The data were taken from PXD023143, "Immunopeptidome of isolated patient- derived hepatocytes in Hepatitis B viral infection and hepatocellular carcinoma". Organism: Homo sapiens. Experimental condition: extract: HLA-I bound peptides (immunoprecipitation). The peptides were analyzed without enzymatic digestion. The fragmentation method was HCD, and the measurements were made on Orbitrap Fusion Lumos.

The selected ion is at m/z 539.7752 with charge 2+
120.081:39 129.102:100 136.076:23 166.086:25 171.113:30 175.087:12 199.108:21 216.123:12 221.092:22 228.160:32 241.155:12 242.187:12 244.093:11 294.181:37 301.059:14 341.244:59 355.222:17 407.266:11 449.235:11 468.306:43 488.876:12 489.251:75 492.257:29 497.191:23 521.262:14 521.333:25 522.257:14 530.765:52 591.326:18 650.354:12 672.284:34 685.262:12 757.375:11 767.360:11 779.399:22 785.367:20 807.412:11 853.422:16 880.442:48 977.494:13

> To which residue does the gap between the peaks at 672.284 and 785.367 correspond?
Subtraction gives 113.083, which matches the residue mass of leucine or isoleucine (L/I) (113.084).

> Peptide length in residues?
Peptide length = 9 residues.

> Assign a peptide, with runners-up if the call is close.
{"TPTENELKF": 0.99}

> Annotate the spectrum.
489.25: y8^2 | 530.77: precursor-18^2 | 880.44: y7 | 120.08: F immonium | 294.18: y2 | 672.28: b6 | 171.11: a2 | 166.09: y1 | 779.40: y6 | 199.11: b2 | 785.37: b7 | 977.49: y8 | 242.19: LK internal | 650.35: y5 | 244.09: EN internal | 407.27: y3 | 767.36: b7-18 | 757.38: a7